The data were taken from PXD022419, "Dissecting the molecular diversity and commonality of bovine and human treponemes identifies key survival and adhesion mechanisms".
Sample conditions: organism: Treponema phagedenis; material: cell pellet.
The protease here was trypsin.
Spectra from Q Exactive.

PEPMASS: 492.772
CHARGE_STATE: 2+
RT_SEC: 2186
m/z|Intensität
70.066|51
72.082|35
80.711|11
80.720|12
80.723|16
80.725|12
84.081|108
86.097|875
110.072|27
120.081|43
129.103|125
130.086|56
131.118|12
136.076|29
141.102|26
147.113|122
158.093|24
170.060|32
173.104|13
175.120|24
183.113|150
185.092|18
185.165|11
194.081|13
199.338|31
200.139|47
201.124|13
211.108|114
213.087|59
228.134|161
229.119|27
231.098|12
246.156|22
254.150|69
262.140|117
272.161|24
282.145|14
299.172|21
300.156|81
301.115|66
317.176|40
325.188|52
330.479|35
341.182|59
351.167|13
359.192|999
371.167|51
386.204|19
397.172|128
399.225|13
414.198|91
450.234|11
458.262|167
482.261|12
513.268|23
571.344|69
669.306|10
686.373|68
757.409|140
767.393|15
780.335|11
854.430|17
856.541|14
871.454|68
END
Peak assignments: 70.07 (imm. P), 72.08 (imm. V), 84.08 (imm. K-NH3), 86.10 (imm. L/I), 129.10 (y1-H2O), 130.09 (y1-NH3), 147.11 (y1), 185.09 (int(PD-CO)), 200.14 (a2), 201.12 (int(DI-CO)), 211.11 (b2-NH3), 213.09 (int(PD)), 228.13 (b2), 229.12 (int(DI)), 262.14 (y2), 282.15 (b3-NH3), 299.17 (b3), 300.16 (int(ADI)), 301.12 (int(NAD)), 341.18 (y3-H2O), 359.19 (y3), 386.20 (a4), 397.17 (b4-NH3), 399.23 (int(ADIV)), 414.20 (b4), 458.26 (y4), 571.34 (y5), 686.37 (y6), 757.41 (y7), 854.43 (y8-NH3), 871.45 (y8)
Matches:
#1 LNADIVPDK	0.99
PTMs: none
Chemical formula: C43H73N11O15
Theoretical neutral mass: 983.5288 Da
Matched intensity: 81%
Cleavages seen: 8 of 8
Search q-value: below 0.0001
Protein: Flagellar filament outer layer protein (flaA, P21983)
Location: 11-19
Order taken from the database: none